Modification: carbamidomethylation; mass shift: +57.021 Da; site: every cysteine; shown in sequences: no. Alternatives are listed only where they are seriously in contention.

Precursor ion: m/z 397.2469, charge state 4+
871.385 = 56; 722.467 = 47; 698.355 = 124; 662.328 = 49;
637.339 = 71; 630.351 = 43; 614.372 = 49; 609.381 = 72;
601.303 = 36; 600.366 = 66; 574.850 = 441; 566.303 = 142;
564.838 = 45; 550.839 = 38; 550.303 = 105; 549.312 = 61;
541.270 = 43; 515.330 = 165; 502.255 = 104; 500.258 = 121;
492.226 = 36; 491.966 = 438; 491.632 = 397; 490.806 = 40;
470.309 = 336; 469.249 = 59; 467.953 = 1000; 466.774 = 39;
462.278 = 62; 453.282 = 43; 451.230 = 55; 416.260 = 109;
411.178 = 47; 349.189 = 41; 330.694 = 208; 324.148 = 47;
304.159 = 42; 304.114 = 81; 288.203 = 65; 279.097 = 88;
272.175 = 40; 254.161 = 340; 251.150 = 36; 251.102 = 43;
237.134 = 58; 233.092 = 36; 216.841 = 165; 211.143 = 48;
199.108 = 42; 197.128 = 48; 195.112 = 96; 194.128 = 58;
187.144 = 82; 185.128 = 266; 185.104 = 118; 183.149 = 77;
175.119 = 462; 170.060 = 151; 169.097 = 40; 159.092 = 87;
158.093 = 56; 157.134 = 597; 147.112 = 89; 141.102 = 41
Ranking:
#1 IAPRPASGPLRPVVR, probability 0.90
Monoisotopic mass: 1584.9576 Da; Matched intensity: 60%; Bond coverage: 6 of 14; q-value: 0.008; Protein match: Large ribosomal subunit protein eL13 (RPL13, Q56JZ1); Residues: 46-60; Stretches of unproven order: P3-R4, P5-A6, S7-R11, P12-V14
Peak labels:
ion	m/z
int. AP-CO	141.102
a2	157.134
y1-NH3	158.093
int. AP	169.097
y1	175.119
int. PL-CO	183.149
b2	185.128
int. PV	197.128
int. PL	211.143
int. PR	254.161
y4-NH3	453.282
y13 3+	467.953
y4	470.309
y9 2+	490.806
y14 3+	491.632
y14 3+ M+1	491.966
int. PRPASG	566.303
y11 2+	574.850
y5-NH3	609.381
y6-NH3	722.467

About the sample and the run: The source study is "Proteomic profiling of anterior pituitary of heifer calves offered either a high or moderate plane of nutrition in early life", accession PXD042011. Sampled organism(s): Bos taurus. Conditions of this sample: material: anterior pituitary; time: 21 weeks of age. Protease for the digest: trypsin. Instrument: Q Exactive HF, HCD.